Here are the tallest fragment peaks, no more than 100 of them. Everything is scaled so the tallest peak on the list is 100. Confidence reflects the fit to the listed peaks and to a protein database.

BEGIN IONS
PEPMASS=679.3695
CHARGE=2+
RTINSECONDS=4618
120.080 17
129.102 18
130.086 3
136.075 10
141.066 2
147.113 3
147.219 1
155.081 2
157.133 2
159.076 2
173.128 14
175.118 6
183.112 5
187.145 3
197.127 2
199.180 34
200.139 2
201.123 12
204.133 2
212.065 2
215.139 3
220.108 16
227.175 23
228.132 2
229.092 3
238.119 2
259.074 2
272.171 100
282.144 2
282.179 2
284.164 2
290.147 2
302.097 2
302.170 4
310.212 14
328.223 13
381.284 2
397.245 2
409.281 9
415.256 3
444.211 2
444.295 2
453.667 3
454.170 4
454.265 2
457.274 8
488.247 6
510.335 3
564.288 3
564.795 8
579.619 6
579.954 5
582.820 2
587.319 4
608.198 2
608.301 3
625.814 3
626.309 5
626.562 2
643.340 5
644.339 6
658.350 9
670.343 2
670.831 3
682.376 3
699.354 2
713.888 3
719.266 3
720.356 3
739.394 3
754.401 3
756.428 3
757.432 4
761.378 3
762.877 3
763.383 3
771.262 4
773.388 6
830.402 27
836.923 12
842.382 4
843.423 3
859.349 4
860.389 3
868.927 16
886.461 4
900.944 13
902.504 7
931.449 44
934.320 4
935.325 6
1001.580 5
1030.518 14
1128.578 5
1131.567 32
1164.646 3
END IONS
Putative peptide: IITVTGDAVTDPR
Assignment confidence: firm
Error: -0.3 ppm; Intensity explained: 56%; Order taken from the database: T10-D11
Peak assignments: 141.066 -> internal TG-H2O, 159.076 -> internal TG, 173.128 -> internal TV-CO, 175.118 -> y1, 183.112 -> internal TV-H2O, 187.145 -> internal IT-CO, 197.127 -> internal IT-H2O, 199.180 -> a2, 201.123 -> internal TV, 215.139 -> internal IT, 227.175 -> b2, 272.171 -> y2, 302.170 -> internal TVT, 310.212 -> b3-H2O, 328.223 -> b3, 409.281 -> b4-H2O, 415.256 -> internal ITVT, 488.247 -> y4, 510.335 -> b5-H2O, 587.319 -> y5, 658.350 -> y6, 682.376 -> b7-H2O, 773.388 -> y7, 830.402 -> y8, 931.449 -> y9, 1030.518 -> y10, 1131.567 -> y11

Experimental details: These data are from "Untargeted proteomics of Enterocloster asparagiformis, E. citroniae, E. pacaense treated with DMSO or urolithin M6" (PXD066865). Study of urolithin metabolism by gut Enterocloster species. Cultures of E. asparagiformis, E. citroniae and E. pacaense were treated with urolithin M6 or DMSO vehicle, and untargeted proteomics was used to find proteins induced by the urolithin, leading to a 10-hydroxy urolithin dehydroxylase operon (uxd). Experimental condition: material: cell lysate; treatment: vehicle (DMSO); time: 4 h. Cleavage enzyme: trypsin. These spectra were measured on Orbitrap Fusion.